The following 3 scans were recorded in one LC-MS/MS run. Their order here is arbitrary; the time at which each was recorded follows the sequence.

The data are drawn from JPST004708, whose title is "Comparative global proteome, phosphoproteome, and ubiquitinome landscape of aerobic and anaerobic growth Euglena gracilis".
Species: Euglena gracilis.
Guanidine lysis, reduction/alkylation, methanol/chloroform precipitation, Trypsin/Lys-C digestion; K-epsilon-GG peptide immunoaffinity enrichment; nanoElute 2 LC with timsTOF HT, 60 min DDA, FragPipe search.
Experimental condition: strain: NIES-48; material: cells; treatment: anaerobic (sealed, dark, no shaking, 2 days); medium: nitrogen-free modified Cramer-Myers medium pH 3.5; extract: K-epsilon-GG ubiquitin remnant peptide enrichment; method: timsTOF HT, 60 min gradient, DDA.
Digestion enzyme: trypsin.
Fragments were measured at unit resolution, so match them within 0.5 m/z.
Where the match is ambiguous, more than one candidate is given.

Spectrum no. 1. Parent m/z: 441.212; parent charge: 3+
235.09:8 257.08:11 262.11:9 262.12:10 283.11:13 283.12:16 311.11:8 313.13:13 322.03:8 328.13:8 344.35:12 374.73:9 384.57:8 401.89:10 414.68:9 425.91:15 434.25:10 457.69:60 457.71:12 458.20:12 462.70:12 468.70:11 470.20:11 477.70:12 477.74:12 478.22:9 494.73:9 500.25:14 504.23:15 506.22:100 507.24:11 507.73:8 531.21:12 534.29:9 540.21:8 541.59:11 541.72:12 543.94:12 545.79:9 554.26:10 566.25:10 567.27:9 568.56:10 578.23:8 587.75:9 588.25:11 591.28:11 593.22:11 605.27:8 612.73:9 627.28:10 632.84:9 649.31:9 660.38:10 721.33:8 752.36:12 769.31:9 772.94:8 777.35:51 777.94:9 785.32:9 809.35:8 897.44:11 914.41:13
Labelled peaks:
262.12,y2 +DK
504.23,y3 +K(+114.04)
591.28,y4 +S
777.35,y6 +EG
914.41,y7 +H
457.69,y7^2
506.22,y8^2 +P
587.75,y9^2 +Y
311.11,b2 +FY
283.12,a2
Possible identities:
1. FYPHEGSK(+114.04)DK, probability 0.95
RT (min): 5.5

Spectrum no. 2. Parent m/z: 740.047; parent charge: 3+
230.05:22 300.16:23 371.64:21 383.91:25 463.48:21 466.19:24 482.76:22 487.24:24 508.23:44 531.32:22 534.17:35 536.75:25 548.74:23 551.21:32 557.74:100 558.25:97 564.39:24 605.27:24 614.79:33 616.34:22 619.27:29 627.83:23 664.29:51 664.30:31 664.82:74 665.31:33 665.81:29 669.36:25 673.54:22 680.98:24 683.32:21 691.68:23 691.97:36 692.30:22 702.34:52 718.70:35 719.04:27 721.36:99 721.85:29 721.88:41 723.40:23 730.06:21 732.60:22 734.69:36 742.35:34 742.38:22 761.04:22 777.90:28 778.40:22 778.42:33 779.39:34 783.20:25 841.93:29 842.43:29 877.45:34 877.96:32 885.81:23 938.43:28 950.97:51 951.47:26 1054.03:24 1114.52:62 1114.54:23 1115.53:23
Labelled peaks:
605.27,y5
742.35,y6 +H
371.64,y6^2
1114.52,y9 +PQF
557.74,y9^2
614.79,y10^2 +L
664.82,y11^2 +T
721.36,y12^2 +I
777.90,y13^2 +L
841.93,y14^2 +Q
877.45,y15^2 +A
950.97,y16^2 +M(+15.99)
664.29,b6
300.16,b3-H2O
730.06,b13-H2O^2
487.24,y4-NH3 or b9-H2O^2
Possible identities:
1. IGFM(+15.99)AQLITLPQFHTEAER, probability 0.99
RT (min): 48.4

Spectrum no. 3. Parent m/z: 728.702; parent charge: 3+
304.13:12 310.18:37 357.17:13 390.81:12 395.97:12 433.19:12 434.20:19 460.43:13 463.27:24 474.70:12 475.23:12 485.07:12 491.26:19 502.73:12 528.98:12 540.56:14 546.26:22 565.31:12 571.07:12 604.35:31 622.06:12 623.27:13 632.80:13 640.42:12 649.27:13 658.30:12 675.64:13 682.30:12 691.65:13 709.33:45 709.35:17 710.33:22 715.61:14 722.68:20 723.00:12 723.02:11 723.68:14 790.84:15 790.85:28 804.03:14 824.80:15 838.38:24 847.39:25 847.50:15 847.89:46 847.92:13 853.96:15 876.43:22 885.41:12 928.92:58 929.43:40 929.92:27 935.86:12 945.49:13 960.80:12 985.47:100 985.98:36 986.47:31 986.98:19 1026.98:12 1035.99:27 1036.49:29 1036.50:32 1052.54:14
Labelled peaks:
304.13,y2 +ER
433.19,y3 +E
546.26,y4 +L
709.33,y5 +Y
838.38,y6 +E
790.85,y11^2
847.89,y12^2 +L
928.92,y13^2 +Y
985.47,y14^2 +L
1036.49,y15^2 +T
491.26,b4
604.35,b5 +L
876.43,b13^2
310.18,b3-H2O
463.27,a4
722.68,prec-H2O^3
Possible identities:
1. LTLYLK(+114.04)EDQQEYLEER, probability 0.99
RT (min): 35.6